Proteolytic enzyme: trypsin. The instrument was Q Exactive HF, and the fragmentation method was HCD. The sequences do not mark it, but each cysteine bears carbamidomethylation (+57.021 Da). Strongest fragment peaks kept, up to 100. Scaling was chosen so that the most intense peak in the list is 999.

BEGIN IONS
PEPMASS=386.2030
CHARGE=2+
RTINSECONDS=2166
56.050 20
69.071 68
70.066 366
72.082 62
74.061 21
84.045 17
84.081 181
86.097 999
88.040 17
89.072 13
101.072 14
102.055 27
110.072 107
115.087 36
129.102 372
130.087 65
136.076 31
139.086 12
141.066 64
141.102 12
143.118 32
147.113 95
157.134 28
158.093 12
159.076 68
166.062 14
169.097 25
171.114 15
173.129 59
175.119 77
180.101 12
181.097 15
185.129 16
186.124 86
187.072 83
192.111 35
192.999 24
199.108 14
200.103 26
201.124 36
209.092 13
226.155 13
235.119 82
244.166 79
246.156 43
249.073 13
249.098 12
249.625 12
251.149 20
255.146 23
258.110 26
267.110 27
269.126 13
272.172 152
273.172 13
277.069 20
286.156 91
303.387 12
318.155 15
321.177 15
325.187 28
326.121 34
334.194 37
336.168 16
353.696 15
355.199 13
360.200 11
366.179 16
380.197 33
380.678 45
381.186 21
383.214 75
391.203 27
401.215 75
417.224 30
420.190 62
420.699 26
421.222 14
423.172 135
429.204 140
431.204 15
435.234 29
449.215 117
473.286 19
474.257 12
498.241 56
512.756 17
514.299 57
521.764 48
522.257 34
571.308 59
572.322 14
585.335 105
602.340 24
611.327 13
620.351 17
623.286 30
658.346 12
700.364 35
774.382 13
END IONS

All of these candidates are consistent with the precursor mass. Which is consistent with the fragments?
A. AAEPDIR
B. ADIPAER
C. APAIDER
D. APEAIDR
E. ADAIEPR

Candidate E: ADAIEPR. Matched ions (b and y): 2 for A, 4 for B, 3 for C, 3 for D and 8 for E.

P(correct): 0.99
Peak labels: y1+ 175.119; y2+ 272.172; y3+ 401.215; y4+ 514.299; y5+ 585.335; y6+ 700.364; b2+ 187.072; b3+ 258.110; y1-NH3+ 158.093; y2-NH3+ 255.146; a2+ 159.076; imm. P 70.066; imm. E-H2O 84.045; imm. L/I 86.097; imm. D 88.040; imm. E 102.055